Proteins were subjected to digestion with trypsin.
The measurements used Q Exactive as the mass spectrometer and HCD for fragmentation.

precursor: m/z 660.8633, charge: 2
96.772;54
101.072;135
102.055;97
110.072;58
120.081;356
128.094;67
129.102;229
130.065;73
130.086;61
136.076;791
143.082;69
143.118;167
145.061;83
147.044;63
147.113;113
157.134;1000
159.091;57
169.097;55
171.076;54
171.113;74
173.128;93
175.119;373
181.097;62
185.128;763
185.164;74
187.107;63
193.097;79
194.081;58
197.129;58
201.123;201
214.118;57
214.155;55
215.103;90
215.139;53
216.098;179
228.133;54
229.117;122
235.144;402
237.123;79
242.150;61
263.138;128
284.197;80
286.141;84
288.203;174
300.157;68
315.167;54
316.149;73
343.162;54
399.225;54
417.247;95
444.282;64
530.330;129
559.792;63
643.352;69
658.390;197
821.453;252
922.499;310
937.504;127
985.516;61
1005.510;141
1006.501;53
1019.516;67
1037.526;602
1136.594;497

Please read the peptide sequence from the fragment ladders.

The precursor's neutral mass is 1319.712 Da, given m/z 660.8633 and charge 2+.

y series, read from the C-terminus, starting from water plus a proton (19.018):
y1 175.119: +156.101 = R
y2 288.203: +113.084 = L/I
y3 417.247: +129.044 = E
y4 530.330: +113.083 = L/I
y5 658.390: +128.060 = Q
y6 821.453: +163.063 = Y
y7 922.499: +101.046 = T
y8 1037.526: +115.027 = D
y9 1136.594: +99.068 = V
Remainder from the last y ion to MH+: 184.13 = a mass that would fit A + L/I

The b series goes from the N-terminus, and its starting value is a proton (1.007):
b2 185.128: +184.121 = a mass that would fit A + L/I
b3 284.197: +99.069 = V
b4 399.225: +115.028 = D

Combined: (184.121 Da)VDTYQLELR. These steps give only the mass of each gap. Mass does not tell L from I, so L stands for either.

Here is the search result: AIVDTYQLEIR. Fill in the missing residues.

- AI: calculated 184.121, observed 184.121
Total: 1319.709 Da calculated, 1319.712 Da from the precursor.

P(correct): 99%
Fragment matches: Q immonium 101.07; E immonium 102.06; Y immonium 136.08; a2+ 157.13; y1+ 175.12; b2+ 185.13; int. VD-CO 187.11; int. QL-CO 214.16; int. VD 215.10; int. QL 242.15; b3+ 284.20; y2+ 288.20; int. VDT 316.15; b4+ 399.23; y3+ 417.25; y4+ 530.33; y9-H2O++ 559.79; y5+ 658.39; y6+ 821.45; y7+ 922.50; y8-H2O+ 1019.52; y8+ 1037.53; y9+ 1136.59